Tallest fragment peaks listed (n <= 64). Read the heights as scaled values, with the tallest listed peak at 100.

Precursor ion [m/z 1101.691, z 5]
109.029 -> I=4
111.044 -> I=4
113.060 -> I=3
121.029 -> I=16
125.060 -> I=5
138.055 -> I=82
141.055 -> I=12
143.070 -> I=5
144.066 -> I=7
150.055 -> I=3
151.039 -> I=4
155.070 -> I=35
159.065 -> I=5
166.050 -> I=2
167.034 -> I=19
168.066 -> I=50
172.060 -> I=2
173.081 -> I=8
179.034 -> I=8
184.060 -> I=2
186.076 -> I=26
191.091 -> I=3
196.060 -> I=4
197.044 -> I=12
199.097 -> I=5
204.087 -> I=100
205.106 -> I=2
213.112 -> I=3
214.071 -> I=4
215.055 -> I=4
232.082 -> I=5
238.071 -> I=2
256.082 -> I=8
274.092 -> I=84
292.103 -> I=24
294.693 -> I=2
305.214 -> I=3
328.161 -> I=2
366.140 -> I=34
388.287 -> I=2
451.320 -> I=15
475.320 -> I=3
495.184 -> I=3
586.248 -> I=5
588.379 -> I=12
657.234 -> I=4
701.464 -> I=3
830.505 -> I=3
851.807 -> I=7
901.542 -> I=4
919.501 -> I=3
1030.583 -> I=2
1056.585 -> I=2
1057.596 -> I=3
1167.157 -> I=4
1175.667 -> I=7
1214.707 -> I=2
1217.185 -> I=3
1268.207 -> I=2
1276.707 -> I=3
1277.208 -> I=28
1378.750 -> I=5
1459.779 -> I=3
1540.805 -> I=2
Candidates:
1) [TMTpro]-GLGFN[Glycan:HexNAc5Hex6NeuAc4]LTELAEAEIHK[TMTpro] via the M+2 peak | very likely, 90%
Molecular formula: C214[13C]14H367N31[15N]4O118
Monoisotopic mass: 5501.4144 Da
Organism: Bos taurus
Measured neutral mass: 5503.419 Da (M+2 peak)
Order not fixed by the main ion series: G1-L2, G3-E8, L9-A10
Peak labels:
109.029 -> I=4 unknown
111.044 -> I=4 unknown
113.060 -> I=3 unknown
121.029 -> I=16 unknown
125.060 -> I=5 unknown
138.055 -> I=82 HexNAc fragment oxonium
141.055 -> I=12 unknown
143.070 -> I=5 unknown
144.066 -> I=7 HexNAc fragment oxonium
150.055 -> I=3 unknown
151.039 -> I=4 unknown
155.070 -> I=35 unknown
159.065 -> I=5 unknown
166.050 -> I=2 unknown
167.034 -> I=19 unknown
168.066 -> I=50 HexNAc-2H2O oxonium
172.060 -> I=2 unknown
173.081 -> I=8 unknown
179.034 -> I=8 unknown
184.060 -> I=2 unknown
186.076 -> I=26 HexNAc-H2O oxonium
191.091 -> I=3 unknown
196.060 -> I=4 unknown
197.044 -> I=12 unknown
199.097 -> I=5 unknown
204.087 -> I=100 HexNAc oxonium
205.106 -> I=2 unknown
213.112 -> I=3 unknown
214.071 -> I=4 unknown
215.055 -> I=4 unknown
232.082 -> I=5 unknown
238.071 -> I=2 unknown
256.082 -> I=8 unknown
274.092 -> I=84 NeuAc-H2O oxonium
292.103 -> I=24 NeuAc oxonium
294.693 -> I=2 y2^2
305.214 -> I=3 cleaved tag
328.161 -> I=2 unknown
366.140 -> I=34 HexHexNAc oxonium
388.287 -> I=2 unknown
451.320 -> I=15 y1
475.320 -> I=3 b2
495.184 -> I=3 unknown
586.248 -> I=5 unknown
588.379 -> I=12 y2
657.234 -> I=4 HexHexNAcNeuAc oxonium
701.464 -> I=3 y3
830.505 -> I=3 y4
851.807 -> I=7 Y1^3
901.542 -> I=4 y5
919.501 -> I=3 Y2^3
1030.583 -> I=2 y6
1056.585 -> I=2 unknown
1057.596 -> I=3 unknown
1167.157 -> I=4 unknown
1175.667 -> I=7 Y0^2
1214.707 -> I=2 y8
1217.185 -> I=3 unknown
1268.207 -> I=2 unknown
1276.707 -> I=3 unknown
1277.208 -> I=28 Y1^2
1378.750 -> I=5 Y2^2
1459.779 -> I=3 Y3^2
1540.805 -> I=2 Y4^2

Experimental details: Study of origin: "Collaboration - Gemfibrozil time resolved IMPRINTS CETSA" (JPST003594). The sample was obtained from Homo sapiens. Sample details: strain: PC3; fraction: 8. Protease for the digest: trypsin. The spectra come from Q Exactive, and fragmentation was by HCD.